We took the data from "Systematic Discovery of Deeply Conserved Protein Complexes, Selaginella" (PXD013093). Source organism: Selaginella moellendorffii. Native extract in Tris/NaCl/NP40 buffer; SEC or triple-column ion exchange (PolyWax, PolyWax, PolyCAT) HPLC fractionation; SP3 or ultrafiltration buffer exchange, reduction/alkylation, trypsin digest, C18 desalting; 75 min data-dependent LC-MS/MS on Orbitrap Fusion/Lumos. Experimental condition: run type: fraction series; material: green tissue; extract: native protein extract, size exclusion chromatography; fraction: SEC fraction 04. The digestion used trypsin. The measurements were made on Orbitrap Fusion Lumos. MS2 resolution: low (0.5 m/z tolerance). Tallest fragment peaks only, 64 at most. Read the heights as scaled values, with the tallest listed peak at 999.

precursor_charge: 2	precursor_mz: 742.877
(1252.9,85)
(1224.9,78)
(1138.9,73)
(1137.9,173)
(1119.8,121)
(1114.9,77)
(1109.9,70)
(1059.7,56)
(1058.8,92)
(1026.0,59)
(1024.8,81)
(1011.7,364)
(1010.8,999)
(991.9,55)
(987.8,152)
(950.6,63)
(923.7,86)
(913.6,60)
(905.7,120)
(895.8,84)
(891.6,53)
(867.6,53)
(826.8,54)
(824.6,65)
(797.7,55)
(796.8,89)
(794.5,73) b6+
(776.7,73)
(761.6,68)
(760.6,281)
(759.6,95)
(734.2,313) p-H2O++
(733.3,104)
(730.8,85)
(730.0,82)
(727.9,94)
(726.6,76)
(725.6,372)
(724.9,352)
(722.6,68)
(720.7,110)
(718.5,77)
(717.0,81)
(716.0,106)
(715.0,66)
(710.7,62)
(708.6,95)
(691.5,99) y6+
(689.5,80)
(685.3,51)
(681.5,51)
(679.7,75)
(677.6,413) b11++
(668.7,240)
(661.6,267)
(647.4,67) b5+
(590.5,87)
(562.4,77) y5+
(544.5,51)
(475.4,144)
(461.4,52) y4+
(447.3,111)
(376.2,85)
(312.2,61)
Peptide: EIKFEFETIDTI
Confidence: firm
Elemental formula: C69H105N13O23; Intensity explained: 14%; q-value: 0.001; Precursor neutral mass: 1483.739 Da